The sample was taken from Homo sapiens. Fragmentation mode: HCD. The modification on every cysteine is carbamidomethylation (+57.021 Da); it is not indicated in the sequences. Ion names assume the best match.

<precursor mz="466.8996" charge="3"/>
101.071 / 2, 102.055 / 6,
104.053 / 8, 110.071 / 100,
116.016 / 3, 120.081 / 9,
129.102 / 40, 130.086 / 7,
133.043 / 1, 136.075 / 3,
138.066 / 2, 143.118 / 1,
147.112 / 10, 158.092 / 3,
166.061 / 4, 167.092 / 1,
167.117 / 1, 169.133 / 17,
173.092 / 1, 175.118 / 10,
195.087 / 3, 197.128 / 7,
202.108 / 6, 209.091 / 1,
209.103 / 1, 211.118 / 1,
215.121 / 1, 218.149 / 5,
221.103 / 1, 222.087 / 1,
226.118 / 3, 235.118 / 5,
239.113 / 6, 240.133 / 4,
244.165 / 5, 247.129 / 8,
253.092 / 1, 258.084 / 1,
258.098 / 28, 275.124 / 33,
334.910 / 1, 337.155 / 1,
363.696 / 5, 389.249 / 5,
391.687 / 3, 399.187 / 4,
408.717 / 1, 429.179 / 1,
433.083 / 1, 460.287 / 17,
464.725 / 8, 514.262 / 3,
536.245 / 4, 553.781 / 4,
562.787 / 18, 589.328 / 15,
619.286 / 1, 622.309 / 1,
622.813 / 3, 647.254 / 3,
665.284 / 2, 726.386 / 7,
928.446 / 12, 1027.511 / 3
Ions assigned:
| m/z | ion |
|---|---|
| 102.06 | immonium E |
| 110.07 | immonium H |
| 138.07 | b2(2+) |
| 158.09 | y1-17 |
| 169.13 | int(PV-28) |
| 173.09 | int(AT) |
| 175.12 | y1 |
| 197.13 | int(PV) |
| 235.12 | int(HP) |
| 247.13 | a2 |
| 253.09 | int(DH) |
| 275.12 | b2 |
| 337.16 | b6(2+) |
| 363.70 | y6(2+) |
| 389.25 | y3 |
| 399.19 | int(PVSD) |
| 460.29 | y4 |
| 464.73 | y8(2+) |
| 514.26 | y9(2+) |
| 536.25 | int(PVSDH) |
| 553.78 | y10-18(2+) |
| 562.79 | y10(2+) |
| 589.33 | y5 |
| 622.31 | y11-18(2+) |
| 665.28 | int(PVSDHE) |
| 726.39 | y6 |
| 928.45 | y8 |
| 1027.51 | y9 |
Peptide candidates: {"HHPVSDHEATLR": 0.99}
Formula: C59H91N21O19 | Explained intensity: 63% | Neutral mass: 1397.677 Da | Order not fixed by the main ion series: S5-D6, T10-L11